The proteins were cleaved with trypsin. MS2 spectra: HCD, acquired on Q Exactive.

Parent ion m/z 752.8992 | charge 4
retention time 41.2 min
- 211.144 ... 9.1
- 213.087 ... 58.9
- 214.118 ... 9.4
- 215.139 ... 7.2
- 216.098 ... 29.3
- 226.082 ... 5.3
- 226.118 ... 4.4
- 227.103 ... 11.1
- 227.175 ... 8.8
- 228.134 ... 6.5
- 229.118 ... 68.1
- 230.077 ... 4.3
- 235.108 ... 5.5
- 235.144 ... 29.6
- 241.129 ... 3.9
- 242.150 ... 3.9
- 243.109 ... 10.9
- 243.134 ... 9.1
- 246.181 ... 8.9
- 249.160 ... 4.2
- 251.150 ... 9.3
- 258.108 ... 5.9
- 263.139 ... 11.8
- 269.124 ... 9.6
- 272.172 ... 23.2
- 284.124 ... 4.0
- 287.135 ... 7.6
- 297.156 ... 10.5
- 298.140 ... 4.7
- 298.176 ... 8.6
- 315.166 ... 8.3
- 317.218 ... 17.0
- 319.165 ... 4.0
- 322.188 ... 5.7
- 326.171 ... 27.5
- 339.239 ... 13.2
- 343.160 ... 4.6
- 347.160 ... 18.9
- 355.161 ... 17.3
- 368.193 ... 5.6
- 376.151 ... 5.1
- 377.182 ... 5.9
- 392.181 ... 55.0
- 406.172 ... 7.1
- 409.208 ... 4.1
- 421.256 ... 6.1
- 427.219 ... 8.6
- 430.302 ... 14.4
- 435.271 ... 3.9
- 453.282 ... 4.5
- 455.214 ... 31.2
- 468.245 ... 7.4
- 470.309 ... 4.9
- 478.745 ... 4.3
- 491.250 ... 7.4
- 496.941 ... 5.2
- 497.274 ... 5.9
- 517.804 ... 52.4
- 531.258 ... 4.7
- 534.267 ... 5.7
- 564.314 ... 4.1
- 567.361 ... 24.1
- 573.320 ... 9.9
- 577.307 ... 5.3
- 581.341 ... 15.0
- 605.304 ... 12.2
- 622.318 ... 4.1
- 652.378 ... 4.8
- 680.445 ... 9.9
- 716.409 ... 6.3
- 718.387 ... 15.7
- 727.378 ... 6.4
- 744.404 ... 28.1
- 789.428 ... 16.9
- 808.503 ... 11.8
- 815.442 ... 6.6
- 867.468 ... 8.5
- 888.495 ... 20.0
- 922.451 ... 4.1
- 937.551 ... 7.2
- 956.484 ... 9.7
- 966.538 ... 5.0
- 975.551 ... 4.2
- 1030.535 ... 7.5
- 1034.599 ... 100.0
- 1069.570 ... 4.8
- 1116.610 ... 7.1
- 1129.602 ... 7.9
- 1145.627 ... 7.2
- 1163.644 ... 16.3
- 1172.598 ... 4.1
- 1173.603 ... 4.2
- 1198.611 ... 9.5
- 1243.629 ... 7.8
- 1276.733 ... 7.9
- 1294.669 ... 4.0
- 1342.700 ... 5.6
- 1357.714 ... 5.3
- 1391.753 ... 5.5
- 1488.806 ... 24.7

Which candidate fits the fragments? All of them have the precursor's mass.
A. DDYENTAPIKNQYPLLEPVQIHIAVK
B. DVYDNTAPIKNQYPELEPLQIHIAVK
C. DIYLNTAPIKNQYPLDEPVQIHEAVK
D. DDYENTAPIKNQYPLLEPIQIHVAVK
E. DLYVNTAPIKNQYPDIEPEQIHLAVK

Answer: E, DLYVNTAPIKNQYPDIEPEQIHLAVK. Matching b and y ions: 6 for A, 6 for B, 4 for C, 2 for D and 19 for E.

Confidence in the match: high, 99%
Annotated peaks:
m/z 1034.599: y9
m/z 229.118: b2
m/z 392.181: b3
m/z 517.804: y9 2+
m/z 455.214: int. PDIE
m/z 744.404: int. PIKNQY
m/z 326.171: int. PDI
m/z 1488.806: y13
m/z 567.361: y5
m/z 355.161: int. PEQ
m/z 317.218: y3
m/z 1163.644: y10
m/z 718.387: int. PEQIHL
m/z 581.341: int. PIKNQ
m/z 430.302: y4
m/z 339.239: int. PIK
m/z 605.304: int. PEQIH
m/z 808.503: y7
m/z 297.156: int. VNT-H2O
m/z 680.445: y6
m/z 573.320: y10-H2O 2+
m/z 269.124: int. NTA-H2O
m/z 246.181: y2
m/z 315.166: int. VNT
m/z 1276.733: y11
m/z 287.135: int. NTA
m/z 491.250: b4
m/z 468.245: int. PEQI
m/z 1145.627: y10-H2O
m/z 937.551: y8
m/z 406.172: int. NQY
m/z 1116.610: y19 2+
m/z 421.256: int. HLAV
m/z 377.182: int. YVN
m/z 497.274: y13 3+ 13C
m/z 534.267: int. KNQY
m/z 322.188: int. HLA
m/z 1391.753: y12
m/z 1357.714: b12
m/z 496.941: y13 3+
m/z 376.151: int. YPD
m/z 453.282: int. PIKN
m/z 435.271: int. IHLA